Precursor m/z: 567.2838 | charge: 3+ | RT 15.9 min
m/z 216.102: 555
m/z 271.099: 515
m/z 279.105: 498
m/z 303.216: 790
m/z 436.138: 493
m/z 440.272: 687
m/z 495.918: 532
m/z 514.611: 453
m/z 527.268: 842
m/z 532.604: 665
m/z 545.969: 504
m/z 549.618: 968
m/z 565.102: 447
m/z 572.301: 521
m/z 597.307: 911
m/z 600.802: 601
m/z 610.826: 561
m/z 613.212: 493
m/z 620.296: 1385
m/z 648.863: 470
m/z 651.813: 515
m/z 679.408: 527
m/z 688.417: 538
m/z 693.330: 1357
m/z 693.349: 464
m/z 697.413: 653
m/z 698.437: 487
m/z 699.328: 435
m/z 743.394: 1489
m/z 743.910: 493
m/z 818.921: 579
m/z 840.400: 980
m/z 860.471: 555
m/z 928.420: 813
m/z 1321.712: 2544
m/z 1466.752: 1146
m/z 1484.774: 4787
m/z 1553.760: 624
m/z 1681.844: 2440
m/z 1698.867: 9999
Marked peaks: 216.102 -> b2+, 440.272 -> y4+, 597.307 -> y10++, 679.408 -> y6-H2O+, 693.330 -> b6+, 697.413 -> y6+, 699.328 -> b11++, 840.400 -> b7+, 860.471 -> y7+, 1321.712 -> y11+, 1466.752 -> y12-H2O+, 1484.774 -> y12+, 1553.760 -> b13+
Peptide call: SQYKDAFYEKHGVK
Match confidence: high, 99%
Mods: none | Mass error: -4.1 ppm | Order taken from the database: S1-Q2, D5-A6, E9-K10, G12-V13

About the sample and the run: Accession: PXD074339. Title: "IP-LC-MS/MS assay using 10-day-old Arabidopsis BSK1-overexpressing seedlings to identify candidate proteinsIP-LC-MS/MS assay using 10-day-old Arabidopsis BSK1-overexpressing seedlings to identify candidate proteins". The material is from Arabidopsis thaliana. Enzymatic digestion was performed using trypsin. The fragmentation method was CID, and the measurements were made on timsTOF Pro.